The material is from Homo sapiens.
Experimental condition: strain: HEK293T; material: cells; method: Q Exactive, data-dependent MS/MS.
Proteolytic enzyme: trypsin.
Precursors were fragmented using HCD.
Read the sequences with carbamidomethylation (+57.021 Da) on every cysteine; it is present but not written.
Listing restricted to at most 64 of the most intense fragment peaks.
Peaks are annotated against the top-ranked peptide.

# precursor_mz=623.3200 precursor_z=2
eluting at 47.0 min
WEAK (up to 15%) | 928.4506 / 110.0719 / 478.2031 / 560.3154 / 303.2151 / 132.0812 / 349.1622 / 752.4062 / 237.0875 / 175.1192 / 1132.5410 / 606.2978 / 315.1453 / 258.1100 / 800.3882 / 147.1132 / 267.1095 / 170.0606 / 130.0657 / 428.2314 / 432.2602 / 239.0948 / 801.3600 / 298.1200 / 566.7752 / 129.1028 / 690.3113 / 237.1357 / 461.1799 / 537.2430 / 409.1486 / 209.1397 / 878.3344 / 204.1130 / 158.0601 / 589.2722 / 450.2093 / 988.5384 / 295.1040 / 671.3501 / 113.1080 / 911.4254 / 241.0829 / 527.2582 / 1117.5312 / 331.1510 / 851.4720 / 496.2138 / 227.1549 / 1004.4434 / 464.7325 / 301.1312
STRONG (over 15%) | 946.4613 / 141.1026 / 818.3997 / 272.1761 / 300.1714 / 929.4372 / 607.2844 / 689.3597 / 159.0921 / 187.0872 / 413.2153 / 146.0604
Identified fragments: 147.1132 y1 +K; 303.2151 y2 +R; 432.2602 y3 +E; 560.3154 y4 +Q; 689.3597 y5 +E; 818.3997 y6 +E; 946.4613 y7 +Q; 1132.5410 y8 +W; 566.7752 y8++; 300.1714 b2 +LW; 428.2314 b3 +Q; 129.1028 y1-H2O; 671.3501 y5-H2O; 800.3882 y6-H2O; 928.4506 y7-H2O; 929.4372 y7-NH3; 464.7325 y7-H2O++; 272.1761 a2; 258.1100 internal-QE; 315.1453 internal-WQ; 159.0921 Imm-W
Interpretation: LWQEEQERK (confidence 0.90)
Mods: none
Formula: C54H84N16O18
Monoisotopic mass: 1244.6149 Da
Precursor error: +8.4 ppm
Share of listed intensity explained: 55%
Source protein: mRNA export factor GLE1 (GLE1, Q53GS7)
Residues: 149-157
Protein's organism: Homo sapiens
Order taken from the database: none